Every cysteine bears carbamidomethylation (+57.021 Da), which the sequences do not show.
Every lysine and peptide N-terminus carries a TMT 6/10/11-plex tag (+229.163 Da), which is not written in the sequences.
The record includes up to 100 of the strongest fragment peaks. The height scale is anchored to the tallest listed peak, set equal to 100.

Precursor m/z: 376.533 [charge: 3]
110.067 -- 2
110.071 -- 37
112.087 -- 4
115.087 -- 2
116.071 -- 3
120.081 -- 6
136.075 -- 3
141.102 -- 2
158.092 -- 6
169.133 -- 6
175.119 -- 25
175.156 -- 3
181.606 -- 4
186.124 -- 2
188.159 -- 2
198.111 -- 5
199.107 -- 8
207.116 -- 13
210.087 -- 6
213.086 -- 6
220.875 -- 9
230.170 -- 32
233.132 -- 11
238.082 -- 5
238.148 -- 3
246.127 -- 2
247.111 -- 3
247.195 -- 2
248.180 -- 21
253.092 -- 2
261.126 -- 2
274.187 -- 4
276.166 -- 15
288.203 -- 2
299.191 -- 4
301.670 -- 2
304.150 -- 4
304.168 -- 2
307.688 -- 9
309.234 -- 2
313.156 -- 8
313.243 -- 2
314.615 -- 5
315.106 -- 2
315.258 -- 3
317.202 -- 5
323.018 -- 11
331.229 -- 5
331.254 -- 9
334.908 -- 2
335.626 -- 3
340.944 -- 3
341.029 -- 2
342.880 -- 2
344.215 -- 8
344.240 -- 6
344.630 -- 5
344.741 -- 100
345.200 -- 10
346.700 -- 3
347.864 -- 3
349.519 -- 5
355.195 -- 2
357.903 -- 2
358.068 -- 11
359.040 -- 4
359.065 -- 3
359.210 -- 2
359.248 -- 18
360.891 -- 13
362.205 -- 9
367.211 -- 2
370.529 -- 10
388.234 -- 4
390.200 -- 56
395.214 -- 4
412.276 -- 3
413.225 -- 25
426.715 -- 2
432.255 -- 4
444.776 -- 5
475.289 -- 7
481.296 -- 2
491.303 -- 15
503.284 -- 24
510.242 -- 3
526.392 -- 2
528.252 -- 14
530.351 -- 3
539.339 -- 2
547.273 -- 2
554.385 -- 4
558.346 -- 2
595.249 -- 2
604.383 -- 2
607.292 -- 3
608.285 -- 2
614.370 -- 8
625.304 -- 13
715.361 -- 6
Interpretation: CLPDHTR
ID confidence: 99%
Formula: C44[13C]4H79N14[15N]O14S; Monoisotopic mass: 1126.5756 Da; Matched intensity: 42%; Cleavages seen: 6 of 6; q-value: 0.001; Protein: HIT domain-containing protein (DQK91_06270, A0A6P1ZLS6); Residues: 24-30; Organism: Oceanidesulfovibrio marinus; Neutral mass: 1126.577 Da; Peptide ends: one end was not made by the enzyme
Marked peaks: Imm-H 110.071; Imm-R-NH3 112.087; y1-NH3 158.092; y1 175.119; y3-H2O 2+ 198.111; y3 2+ 207.116; intact tag 230.170; y2 276.166; y5-H2O 2+ 304.150; y5 2+ 313.156; a1 362.205; precursor-H2O 3+ 370.529; b1 390.200; y3-H2O 395.214; y3 413.225; b5 2+ 426.715; a2 475.289; b2 503.284; y4-H2O 510.242; y4 528.252; y5-H2O 607.292; y5 625.304; b4 715.361

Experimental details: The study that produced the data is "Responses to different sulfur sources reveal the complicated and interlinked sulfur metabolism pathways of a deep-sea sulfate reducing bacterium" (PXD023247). The sample was prepared from Oceanidesulfovibrio marinus. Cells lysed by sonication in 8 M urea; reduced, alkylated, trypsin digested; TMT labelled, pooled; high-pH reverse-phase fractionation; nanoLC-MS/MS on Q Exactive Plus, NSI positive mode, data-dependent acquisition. Sample conditions: run type: fraction series; strain: CS1; material: cells. The proteins were cleaved with trypsin. Acquired on Q Exactive Plus with HCD.